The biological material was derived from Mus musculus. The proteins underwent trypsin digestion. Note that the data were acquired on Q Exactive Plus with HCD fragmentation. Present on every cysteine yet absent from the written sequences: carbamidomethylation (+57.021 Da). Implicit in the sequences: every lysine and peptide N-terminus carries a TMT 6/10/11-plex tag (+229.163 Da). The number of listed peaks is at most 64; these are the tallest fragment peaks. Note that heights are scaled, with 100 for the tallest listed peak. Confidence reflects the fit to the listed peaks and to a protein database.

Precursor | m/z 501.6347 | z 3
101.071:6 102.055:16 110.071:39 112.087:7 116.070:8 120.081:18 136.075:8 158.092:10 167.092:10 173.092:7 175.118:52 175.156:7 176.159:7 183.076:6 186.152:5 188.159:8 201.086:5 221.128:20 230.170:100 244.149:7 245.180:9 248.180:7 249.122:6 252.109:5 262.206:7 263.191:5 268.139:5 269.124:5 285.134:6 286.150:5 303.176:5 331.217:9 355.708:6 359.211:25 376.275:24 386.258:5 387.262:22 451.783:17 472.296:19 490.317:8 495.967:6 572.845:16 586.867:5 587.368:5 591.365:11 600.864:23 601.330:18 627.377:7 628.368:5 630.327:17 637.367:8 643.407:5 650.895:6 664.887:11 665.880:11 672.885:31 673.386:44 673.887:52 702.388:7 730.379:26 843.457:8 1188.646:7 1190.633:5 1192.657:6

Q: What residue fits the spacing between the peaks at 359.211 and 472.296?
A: The distance between the peaks is 113.085, which fits the residue mass of leucine or isoleucine (L/I), 113.084.

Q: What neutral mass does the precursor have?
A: Taking the proton mass 1.00728 off the m/z and then multiplying by 3 gives 1501.882 Da.

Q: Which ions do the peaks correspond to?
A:
230.170 → cleaved tag
175.118 → y1
730.379 → b4
359.211 → b1
600.864 → b6++
387.262 → y4++
472.296 → b2
451.783 → y5++
102.055 → E immonium
572.845 → y7++
664.887 → b7++
158.092 → y1-NH3
331.217 → a1
843.457 → b5
702.388 → a4
112.087 → R-NH3 immonium
101.071 → Q immonium
286.150 → y2-NH3
303.176 → y2
643.407 → y3-NH3

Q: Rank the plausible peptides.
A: EIEELKQR (0.99)

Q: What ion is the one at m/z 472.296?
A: m/z 472.296, ion b2, the first 2 residues (EI), charge 1+.

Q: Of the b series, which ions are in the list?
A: b1, b2, b4, b5, b6 and b7.

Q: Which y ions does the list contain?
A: y1, y2, y4, y5 and y7.

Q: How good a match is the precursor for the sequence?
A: m/z calculated: 501.6363. Resulting error: -3.1 ppm.